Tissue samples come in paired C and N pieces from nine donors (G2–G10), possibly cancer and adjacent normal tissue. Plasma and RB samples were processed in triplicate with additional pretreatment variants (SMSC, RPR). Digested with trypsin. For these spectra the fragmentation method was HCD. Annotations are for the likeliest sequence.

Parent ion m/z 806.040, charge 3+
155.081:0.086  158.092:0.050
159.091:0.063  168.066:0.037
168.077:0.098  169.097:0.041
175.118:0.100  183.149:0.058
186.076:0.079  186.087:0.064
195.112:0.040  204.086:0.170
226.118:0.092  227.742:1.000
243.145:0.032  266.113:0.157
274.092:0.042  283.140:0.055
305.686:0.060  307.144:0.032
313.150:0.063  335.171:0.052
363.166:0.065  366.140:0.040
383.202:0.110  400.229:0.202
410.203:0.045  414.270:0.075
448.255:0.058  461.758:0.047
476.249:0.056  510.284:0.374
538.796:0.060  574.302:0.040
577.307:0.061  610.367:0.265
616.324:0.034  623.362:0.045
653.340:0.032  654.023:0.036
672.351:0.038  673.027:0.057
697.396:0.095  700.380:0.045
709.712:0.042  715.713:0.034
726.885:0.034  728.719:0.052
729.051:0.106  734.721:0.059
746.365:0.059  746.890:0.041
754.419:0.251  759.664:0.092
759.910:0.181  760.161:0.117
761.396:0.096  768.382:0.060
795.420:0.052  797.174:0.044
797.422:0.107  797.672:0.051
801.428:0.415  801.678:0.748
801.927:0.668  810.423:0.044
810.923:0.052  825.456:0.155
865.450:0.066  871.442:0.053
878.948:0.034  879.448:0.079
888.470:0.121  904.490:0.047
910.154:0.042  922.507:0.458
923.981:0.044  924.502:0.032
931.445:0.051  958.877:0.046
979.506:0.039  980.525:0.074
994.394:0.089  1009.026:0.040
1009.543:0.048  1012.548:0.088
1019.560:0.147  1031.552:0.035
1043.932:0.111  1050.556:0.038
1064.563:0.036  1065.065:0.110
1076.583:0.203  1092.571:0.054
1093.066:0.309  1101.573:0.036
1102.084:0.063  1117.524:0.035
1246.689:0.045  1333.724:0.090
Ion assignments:
mz,ion
414.270,y4+
574.302,y5+ +C[+57.0215]
768.382,y7+ +GH
931.445,y8+ +Y
1117.524,y9+ +W
159.091,imm W
What it could be:
- AGVAAQHSQC[+57.0215]FAAWYGHC[+57.0215]PGLK (0.60)